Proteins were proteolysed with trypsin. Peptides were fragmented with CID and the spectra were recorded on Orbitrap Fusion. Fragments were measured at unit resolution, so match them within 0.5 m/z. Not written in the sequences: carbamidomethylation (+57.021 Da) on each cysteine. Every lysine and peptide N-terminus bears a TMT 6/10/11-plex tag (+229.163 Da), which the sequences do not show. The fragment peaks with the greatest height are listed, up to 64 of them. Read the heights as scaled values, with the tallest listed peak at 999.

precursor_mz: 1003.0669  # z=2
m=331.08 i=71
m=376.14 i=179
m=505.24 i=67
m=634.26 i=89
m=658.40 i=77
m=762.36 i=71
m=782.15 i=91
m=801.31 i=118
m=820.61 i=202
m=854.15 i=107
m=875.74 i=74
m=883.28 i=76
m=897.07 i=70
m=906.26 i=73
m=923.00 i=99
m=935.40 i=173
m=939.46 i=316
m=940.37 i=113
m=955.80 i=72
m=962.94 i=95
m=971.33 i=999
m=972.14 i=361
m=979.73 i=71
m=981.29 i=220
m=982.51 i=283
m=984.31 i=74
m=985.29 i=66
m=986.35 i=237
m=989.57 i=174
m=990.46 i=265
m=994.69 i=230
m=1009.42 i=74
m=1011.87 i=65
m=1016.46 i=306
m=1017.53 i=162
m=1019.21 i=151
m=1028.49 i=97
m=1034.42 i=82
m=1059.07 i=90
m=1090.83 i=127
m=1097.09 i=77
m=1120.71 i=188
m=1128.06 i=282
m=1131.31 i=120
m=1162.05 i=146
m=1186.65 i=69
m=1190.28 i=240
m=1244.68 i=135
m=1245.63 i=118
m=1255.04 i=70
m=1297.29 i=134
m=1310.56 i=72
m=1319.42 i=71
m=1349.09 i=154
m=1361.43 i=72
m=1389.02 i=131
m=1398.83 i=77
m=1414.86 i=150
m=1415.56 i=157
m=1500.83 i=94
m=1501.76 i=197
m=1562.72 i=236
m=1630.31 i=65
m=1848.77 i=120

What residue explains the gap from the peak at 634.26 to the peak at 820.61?
Measured gap 186.35 versus residue mass 186.08: a match to tryptophan (W).

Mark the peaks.
376.14 = y1 +K, 505.24 = y2 +E, 634.26 = y3 +E, 820.61 = y4 +W, 1016.46 = y6 +PV, 1414.86 = y10, 331.08 = b1 +T, 762.36 = b5, 875.74 = b6 +L, 989.57 = b7 +N, 1500.83 = b11, 1017.53 = y6 isotope

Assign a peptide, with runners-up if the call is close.
TIFGNLNPVWEEK (high)